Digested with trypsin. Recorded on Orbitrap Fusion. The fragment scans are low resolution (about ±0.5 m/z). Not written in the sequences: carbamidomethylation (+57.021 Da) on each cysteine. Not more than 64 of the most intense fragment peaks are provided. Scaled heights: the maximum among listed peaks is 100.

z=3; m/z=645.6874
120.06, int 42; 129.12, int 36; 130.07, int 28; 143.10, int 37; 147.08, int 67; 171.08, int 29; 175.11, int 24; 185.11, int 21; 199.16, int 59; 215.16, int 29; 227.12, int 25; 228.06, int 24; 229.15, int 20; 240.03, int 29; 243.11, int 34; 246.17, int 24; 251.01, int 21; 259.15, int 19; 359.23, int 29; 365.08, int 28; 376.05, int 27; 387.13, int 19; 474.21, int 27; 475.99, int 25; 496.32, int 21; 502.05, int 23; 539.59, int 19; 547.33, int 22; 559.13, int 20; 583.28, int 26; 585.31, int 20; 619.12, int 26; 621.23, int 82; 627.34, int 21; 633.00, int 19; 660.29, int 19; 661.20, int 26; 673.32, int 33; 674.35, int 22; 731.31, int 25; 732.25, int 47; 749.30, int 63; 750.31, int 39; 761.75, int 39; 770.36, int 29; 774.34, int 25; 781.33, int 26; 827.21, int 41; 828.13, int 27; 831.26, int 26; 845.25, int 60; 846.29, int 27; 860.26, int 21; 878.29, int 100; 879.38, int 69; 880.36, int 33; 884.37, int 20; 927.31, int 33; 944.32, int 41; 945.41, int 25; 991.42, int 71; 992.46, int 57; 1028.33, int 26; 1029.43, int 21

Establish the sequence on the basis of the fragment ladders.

The precursor ion at m/z 645.6874 carries charge 3+, so its neutral mass is 1934.040 Da.

y series, read from the C-terminus, starting from water plus a proton (19.018):
y1 147.08: +128.06 = K/Q
y2 246.17: +99.09 = V
y3 359.23: +113.06 = L/I
y4 474.21: +114.98 = D
y5 621.23: +147.02 = F
y6 749.30: +128.07 = K/Q
y7 878.29: +128.99 = E
y8 991.42: +113.13 = L/I
The last y ion falls 943.63 short of MH+, which corresponds to a gap, left open

The b ladder begins at 1.007 (a proton) and is read from the N-terminus:
b2 227.12: +226.11 = a gap that may be E + P, or L/I + L/I (this step gives no order)
b ion 673.32: +446.20 = a gap, left open
b ion 774.34: +101.02 = T
b ion 944.32: +169.98 = a gap that may be A + V, or G + L/I (this step gives no order)

These steps get as far as {226.11}{446.20}T{169.98}LE(K/Q)FDLV(K/Q), leaving the gaps open. L stands for leucine or isoleucine, which have the same mass.

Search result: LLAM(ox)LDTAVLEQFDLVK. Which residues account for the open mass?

LL weighs 226.168, for the gap of 226.11.
AM(ox)LD weighs 446.184, for the gap of 446.20.
AV weighs 170.106, for the gap of 169.98.
Calculated mass 1934.043 Da; observed 1934.040 Da.

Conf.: 99%
Matched peaks:
- 147.08: y1
- 246.17: y2
- 359.23: y3
- 474.21: y4
- 621.23: y5
- 749.30: y6
- 878.29: y7
- 991.42: y8
- 496.32: y8^2+
- 227.12: b2
- 673.32: b6
- 774.34: b7
- 944.32: b9
- 129.12: y1-H2O
- 860.26: y7-H2O
- 199.16: a2
- 731.31: b13^2+ or y6-H2O
- 845.25: b8 or b15^2+
- 120.06: immonium F
- 750.31: y6 isotope
- 879.38: y7 isotope
- 945.41: b9 isotope
- 992.46: y8 isotope